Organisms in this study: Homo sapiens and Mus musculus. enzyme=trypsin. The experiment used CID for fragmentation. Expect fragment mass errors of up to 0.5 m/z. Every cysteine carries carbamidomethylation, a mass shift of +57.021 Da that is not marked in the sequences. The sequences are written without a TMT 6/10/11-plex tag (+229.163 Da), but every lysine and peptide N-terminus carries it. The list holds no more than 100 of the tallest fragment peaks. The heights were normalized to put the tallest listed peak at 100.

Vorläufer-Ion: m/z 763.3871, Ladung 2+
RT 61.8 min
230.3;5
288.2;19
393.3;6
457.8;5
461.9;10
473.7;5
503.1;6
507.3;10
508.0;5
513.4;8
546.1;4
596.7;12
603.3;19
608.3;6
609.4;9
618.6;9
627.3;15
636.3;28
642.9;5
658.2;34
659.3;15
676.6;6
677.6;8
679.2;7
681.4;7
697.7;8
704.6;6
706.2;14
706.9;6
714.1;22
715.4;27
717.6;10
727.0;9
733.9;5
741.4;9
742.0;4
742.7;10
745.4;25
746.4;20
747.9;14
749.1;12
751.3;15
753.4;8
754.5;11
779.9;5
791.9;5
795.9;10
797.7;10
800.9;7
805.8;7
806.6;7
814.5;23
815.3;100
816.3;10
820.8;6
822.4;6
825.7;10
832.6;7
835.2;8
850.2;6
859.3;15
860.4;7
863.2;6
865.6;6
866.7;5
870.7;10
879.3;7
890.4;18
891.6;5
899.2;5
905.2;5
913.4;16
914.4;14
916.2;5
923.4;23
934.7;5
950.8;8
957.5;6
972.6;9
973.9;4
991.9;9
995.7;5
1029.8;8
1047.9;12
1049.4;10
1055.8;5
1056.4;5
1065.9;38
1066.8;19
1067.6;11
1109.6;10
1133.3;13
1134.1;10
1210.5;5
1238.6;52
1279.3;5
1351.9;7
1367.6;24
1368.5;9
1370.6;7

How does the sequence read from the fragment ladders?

For the precursor at m/z 763.3871 in charge state 2+, the neutral mass is 1524.760 Da.

y-ion series, C-terminus onward, starting at 19.018 (water plus a proton):
y2 288.2: +269.2 = possibly L/I + R (order not shown)
y4 603.3: +315.1 = possibly E + W (order not shown)
y6 890.4: +287.1 = possibly M + R, or T + W (order not shown)
Subtracting the last y ion from MH+: 635.4 = a stretch that the mass alone does not identify

With a proton (1.007) as the starting point, the b ladder from the N-terminus reads:
b1 393.3: +392.3 = Y with the terminal +229.16
b2 507.3: +114.0 = N
b3 636.3: +129.0 = E
b4 822.4: +186.1 = W
b5 923.4: +101.0 = T
b6 1109.6: +186.2 = W
b7 1238.6: +129.0 = E
Subtracting water and the last b ion from MH+: 269.2 = possibly L/I + R (order not shown)

From these steps alone: YNEWTWE{269.2}.

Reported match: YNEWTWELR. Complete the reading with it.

269.2: LR, 269.185 by calculation
Calculated mass 1524.756 Da; observed 1524.760 Da.

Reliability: 99%
What each peak is: 288.2: y2 | 603.3: y4 | 890.4: y6 | 393.3: b1 | 507.3: b2 | 636.3: b3 | 822.4: b4 | 923.4: b5 | 1109.6: b6 | 1238.6: b7 | 608.3: a3 | 754.5: p-18^2 | 891.6: y6 M+1